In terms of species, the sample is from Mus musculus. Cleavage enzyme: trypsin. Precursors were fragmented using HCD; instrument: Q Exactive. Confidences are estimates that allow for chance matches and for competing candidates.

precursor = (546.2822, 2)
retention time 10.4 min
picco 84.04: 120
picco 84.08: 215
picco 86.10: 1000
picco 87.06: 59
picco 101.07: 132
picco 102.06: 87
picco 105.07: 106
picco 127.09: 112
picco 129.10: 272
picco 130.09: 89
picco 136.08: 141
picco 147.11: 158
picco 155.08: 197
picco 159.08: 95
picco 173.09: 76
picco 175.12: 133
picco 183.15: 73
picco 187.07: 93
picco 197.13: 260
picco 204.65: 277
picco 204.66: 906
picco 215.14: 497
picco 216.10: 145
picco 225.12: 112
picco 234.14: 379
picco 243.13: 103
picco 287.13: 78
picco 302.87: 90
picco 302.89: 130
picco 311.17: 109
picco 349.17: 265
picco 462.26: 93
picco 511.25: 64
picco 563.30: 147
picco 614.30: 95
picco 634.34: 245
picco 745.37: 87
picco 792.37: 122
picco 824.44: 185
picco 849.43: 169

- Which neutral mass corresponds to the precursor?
  (m/z − 1.00728) × 2 = 1090.550 Da.

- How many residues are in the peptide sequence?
  Residue count: 10.

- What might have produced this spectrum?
  ELSQATIDSK (99%)

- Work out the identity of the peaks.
  147.11 -> y1; 234.14 -> y2; 349.17 -> y3; 462.26 -> y4; 563.30 -> y5; 634.34 -> y6; 849.43 -> y8; 243.13 -> b2; 129.10 -> y1-H2O; 130.09 -> y1-NH3; 745.37 -> y7-NH3; 225.12 -> b2-H2O; 511.25 -> b5-H2O; 102.06 -> a1; 215.14 -> a2; 155.08 -> internal AT-H2O; 173.09 -> internal AT; 216.10 -> internal SQ; 287.13 -> internal SQA; 84.04 -> immonium E-H2O; 84.08 -> immonium K-NH3; 86.10 -> immonium L/I; 101.07 -> immonium Q

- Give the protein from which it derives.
  Phospholipase A-2-activating protein (Plaa, P27612), residues 316 to 325.

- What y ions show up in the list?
  y1, y2, y3, y4, y5, y6 and y8.

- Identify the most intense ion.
  m/z 86.10, ion immonium L/I, the immonium ion of leucine or isoleucine.